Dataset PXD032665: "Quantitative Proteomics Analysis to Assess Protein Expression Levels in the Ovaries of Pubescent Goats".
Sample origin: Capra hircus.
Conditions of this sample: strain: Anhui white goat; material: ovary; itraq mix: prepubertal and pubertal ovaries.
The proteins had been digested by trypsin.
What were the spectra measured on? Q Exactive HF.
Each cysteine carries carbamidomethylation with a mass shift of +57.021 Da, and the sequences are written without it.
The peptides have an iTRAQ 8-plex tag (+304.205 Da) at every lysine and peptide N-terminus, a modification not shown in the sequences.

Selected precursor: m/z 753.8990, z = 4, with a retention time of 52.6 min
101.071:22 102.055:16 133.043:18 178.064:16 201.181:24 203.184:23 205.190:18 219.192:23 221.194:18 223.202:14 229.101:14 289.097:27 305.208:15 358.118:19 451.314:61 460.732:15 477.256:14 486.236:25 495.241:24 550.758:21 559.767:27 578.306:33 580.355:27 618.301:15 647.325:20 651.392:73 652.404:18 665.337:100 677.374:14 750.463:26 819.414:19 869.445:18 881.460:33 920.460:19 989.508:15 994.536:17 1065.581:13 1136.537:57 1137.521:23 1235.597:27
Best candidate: GSESPGTSEVIAVCQSLQQVAEK
P(correct): 90%
Molecular formula: C113[13C]14H214N34[15N]2O45S | Theoretical neutral mass: 3011.5695 Da | Intensity explained: 55% | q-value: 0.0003 | Precursor neutral mass: 3011.567 Da | Residues the ladder does not order: G1-E3, P5-G6, S8-E9, I11-Q19
Fragment annotation: 665.337 [b4], 651.392 [y3], 451.314 [y1], 1136.537 [b9], 578.306 [b3], 1235.597 [b10], 289.097 [internal CQ], 580.355 [y2], 750.463 [y4], 101.071 [Q immonium], 647.325 [b4-H2O], 920.460 [b7], 819.414 [b6], 133.043 [C(cam) immonium], 994.536 [y15-H2O(2+)], 102.055 [E immonium]